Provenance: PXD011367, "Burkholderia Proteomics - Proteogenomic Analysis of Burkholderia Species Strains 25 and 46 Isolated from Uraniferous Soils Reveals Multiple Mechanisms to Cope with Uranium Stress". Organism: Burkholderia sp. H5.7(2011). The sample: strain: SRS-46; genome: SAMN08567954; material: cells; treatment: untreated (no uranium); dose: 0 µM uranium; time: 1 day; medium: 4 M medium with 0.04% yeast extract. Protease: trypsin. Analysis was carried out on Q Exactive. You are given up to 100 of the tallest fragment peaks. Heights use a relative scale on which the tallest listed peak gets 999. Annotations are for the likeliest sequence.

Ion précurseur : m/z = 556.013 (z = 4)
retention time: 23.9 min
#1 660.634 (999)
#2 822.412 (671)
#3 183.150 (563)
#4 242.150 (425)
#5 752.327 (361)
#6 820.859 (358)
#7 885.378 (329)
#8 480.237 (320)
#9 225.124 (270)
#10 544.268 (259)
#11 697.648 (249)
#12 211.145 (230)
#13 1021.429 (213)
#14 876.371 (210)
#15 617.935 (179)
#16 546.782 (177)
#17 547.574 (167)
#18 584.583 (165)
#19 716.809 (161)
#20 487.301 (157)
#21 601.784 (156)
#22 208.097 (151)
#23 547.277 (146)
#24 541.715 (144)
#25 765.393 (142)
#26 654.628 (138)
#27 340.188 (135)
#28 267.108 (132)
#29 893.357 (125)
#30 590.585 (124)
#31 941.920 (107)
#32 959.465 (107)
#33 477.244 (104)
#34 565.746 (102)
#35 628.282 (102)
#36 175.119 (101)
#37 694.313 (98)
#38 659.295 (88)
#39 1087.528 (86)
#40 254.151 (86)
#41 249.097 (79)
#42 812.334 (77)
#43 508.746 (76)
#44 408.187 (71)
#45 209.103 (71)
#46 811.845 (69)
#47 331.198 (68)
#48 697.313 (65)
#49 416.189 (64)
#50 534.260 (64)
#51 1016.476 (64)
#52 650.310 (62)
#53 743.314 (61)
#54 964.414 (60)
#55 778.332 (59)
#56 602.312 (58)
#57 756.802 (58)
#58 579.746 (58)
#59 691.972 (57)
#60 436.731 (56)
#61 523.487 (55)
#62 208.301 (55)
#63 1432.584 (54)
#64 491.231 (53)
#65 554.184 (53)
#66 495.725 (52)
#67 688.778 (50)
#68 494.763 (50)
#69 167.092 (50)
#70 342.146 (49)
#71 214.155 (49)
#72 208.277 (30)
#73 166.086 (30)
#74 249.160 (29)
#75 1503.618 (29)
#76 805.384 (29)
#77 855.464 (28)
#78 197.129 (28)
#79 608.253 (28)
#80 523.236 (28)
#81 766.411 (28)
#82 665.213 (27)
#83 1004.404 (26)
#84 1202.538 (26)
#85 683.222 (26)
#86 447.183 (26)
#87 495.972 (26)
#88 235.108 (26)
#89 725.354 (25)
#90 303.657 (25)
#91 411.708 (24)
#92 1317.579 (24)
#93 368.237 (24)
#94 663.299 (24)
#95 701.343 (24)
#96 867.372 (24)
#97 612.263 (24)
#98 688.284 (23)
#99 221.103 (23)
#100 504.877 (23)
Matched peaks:
- 331.20: y_3 +PSK
- 487.30: y_4 +R
- 765.39: y_6 +YD
- 822.41: y_7 +G
- 411.71: y_7^2
- 959.47: y_8 +H
- 480.24: y_8^2
- 1016.48: y_9 +G
- 508.75: y_9^2
- 1087.53: y_10 +A
- 544.27: y_10^2
- 1202.54: y_11 +D
- 601.78: y_11^2
- 1317.58: y_12 +D
- 659.30: y_12^2
- 716.81: y_13^2 +D
- 752.33: y_14^2 +A
- 820.86: y_15^2 +H
- 547.57: y_15^3
- 885.38: y_16^2 +E
- 590.59: y_16^3
- 941.92: y_17^2 +I
- 628.28: y_17^3
- 660.63: y_18^3 +P
- 495.73: y_18^4
- 242.15: b_2 +IQ
- 663.30: b_18^3
- 805.38: y_7-17
- 743.31: y_14-18^2
- 811.85: y_15-18^2
- 812.33: y_15-17^2
- 876.37: y_16-18^2
- 225.12: b_2-17
- 214.16: a_2
- 183.15: internal PI-28
- 209.10: internal HA
- 211.15: internal PI
- 249.10: internal EH-18
- 267.11: internal EH
- 340.19: internal PIE
- 477.24: internal PIEH
- 495.97: y_18^4+i
Candidate sequences: {"IQPIEHADDDAGHGYDRPSK": "99%"}
Molecular formula: C94H141N29O34 | Calculated mass: 2220.0196 Da | Matched intensity: 66% | Bond coverage: 16 of 19 | Protein: Dual-action ribosomal maturation protein DarP (darP, A0AA40RB40) | Location: 10-29 | Neutral mass: 2220.023 Da